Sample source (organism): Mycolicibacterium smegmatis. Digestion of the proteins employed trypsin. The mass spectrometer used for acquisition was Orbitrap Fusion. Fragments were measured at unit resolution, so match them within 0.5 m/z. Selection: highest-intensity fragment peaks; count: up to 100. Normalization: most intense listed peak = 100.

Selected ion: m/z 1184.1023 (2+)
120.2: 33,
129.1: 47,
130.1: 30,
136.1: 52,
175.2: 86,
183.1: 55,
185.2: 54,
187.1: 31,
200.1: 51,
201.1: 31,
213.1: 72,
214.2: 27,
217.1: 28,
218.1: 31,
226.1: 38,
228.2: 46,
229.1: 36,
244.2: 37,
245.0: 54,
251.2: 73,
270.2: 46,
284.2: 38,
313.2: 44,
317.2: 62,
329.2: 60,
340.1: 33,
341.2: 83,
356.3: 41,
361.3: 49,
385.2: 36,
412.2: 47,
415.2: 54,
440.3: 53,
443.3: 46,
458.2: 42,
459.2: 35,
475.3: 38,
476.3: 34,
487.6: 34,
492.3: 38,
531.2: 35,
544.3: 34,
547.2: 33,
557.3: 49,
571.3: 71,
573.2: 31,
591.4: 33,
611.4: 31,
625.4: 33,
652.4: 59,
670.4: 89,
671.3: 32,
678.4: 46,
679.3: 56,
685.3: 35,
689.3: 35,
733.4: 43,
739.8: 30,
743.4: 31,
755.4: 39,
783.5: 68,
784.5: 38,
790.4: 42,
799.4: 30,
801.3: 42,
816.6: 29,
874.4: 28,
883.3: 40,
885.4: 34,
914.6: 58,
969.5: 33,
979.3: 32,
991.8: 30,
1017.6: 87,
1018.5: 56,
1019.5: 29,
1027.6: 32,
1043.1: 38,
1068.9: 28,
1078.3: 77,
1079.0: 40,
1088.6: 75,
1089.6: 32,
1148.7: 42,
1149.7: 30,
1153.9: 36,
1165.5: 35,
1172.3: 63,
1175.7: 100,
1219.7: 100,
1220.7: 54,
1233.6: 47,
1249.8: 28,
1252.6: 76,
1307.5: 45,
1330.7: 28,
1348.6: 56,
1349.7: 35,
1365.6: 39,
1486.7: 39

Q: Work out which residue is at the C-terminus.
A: Arginine (R).

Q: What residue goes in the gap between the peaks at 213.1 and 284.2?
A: The spacing comes out at 71.1. That corresponds to alanine (A), residue mass 71.0.

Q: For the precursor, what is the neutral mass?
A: The calculation (m/z − 1.00728) × 2 returns 2366.190 Da.

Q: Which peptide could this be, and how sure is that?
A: VLAGVTEIVHEMAGGLTGGEEAAR
Posterior probability: 99%

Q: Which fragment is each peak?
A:
- 175.2: y1
- 185.2: a2
- 213.1: b2
- 228.2: y2-18
- 284.2: b3
- 317.2: y3
- 341.2: b4
- 440.3: b5
- 652.4: b7-18
- 670.4: b7
- 671.3: b7+i
- 689.3: y7
- 743.4: y15(2+)
- 783.5: b8
- 784.5: b8+i
- 790.4: y8
- 1017.6: y11
- 1018.5: y11+i
- 1088.6: y12
- 1089.6: y12+i
- 1148.7: b11
- 1149.7: b11+i
- 1219.7: y13
- 1220.7: y13+i
- 1330.7: y14-18
- 1348.6: y14
- 1349.7: y14+i

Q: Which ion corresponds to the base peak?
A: m/z 1219.7 is y13: the last 13 residues (MAGGLTGGEEAAR), charge 1+.

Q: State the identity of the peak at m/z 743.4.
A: m/z 743.4 is assigned as y15(2+), that is, the last 15 residues (HEMAGGLTGGEEAAR), charge 2+.

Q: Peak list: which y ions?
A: y1, y3, y7, y8, y11, y12, y13, y14 and y15.

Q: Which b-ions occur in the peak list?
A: b2, b3, b4, b5, b7, b8 and b11.